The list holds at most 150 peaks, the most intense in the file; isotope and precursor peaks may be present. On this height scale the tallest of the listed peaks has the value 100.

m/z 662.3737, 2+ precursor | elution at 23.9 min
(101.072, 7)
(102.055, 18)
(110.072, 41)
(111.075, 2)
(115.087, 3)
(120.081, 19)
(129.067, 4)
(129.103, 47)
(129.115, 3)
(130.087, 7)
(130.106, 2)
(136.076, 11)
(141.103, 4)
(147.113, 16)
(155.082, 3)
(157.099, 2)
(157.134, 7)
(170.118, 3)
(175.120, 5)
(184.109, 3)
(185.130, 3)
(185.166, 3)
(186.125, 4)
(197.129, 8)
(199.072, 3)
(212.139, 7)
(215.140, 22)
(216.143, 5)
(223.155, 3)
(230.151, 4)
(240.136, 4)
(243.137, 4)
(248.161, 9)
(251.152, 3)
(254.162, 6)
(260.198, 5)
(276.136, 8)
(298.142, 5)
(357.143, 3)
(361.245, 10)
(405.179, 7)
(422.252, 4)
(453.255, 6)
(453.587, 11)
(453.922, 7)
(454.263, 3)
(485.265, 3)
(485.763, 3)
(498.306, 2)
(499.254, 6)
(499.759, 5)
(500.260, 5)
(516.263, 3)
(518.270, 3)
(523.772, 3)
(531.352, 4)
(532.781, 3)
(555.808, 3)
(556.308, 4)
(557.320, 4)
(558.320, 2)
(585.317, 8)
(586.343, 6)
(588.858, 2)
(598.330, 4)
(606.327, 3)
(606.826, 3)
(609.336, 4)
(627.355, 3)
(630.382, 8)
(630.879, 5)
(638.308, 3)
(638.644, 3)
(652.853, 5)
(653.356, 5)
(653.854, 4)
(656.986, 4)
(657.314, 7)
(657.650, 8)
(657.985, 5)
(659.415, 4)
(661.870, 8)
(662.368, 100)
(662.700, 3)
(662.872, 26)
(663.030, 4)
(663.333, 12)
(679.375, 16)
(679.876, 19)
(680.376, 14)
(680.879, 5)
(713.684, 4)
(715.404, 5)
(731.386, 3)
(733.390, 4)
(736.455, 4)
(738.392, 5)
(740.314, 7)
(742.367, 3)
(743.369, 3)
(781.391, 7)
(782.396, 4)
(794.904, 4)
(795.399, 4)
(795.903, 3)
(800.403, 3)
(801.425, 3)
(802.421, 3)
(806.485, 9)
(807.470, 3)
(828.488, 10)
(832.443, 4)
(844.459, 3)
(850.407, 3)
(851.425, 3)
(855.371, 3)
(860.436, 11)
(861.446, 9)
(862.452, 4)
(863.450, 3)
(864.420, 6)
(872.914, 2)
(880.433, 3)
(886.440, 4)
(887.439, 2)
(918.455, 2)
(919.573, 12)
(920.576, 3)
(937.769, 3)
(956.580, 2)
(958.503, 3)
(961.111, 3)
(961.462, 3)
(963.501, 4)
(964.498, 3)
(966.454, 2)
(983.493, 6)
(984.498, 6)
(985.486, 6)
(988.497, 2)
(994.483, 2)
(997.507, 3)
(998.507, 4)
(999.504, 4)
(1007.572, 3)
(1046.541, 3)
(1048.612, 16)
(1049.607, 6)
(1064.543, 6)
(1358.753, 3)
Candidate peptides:
#1 M[+15.9949]KELFQAVTIK, 0.99
Modified residues: oxidation on M1 | Precursor error: +4.6 ppm | Explained intensity: 25% | Backbone bonds with an ion: 10 of 10 | Precursor neutral mass: 1322.733 Da
Fragment ions: 147.11: y(1) | 260.20: y(2) | 361.25: y(3) | 531.35: y(5) | 659.42: y(6) | 806.49: y(7) | 919.57: y(8) | 1048.61: y(9) | 588.86: y(10)^2 | 276.14: b(2) | 405.18: b(3) | 518.27: b(4) | 864.42: b(7) | 963.50: b(8) | 1064.54: b(9) | 532.78: b(9)^2 | 129.10: y(1)-18 | 130.09: y(1)-17 | 212.14: b(2)-64 | 1046.54: b(9)-18 | 523.77: b(9)-18^2 | 101.07: immonium Q | 102.06: immonium E | 120.08: immonium F | 130.11: y(1)-18 13C | 920.58: y(8) 13C | 964.50: b(8) 13C | 1049.61: y(9) 13C

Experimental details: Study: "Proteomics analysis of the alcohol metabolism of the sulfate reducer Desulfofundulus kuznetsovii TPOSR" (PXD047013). In terms of species, the sample is from Desulfofundulus sp. TPOSR. Conditions of this sample: strain: TPOSR (DSM 110707); genome: GCF_011393055.1; material: cells; treatment: lactate (20 mM) as electron donor; time: mid-exponential phase. Digestion: trypsin. Spectra were recorded on Orbitrap Exploris 480 using HCD fragmentation.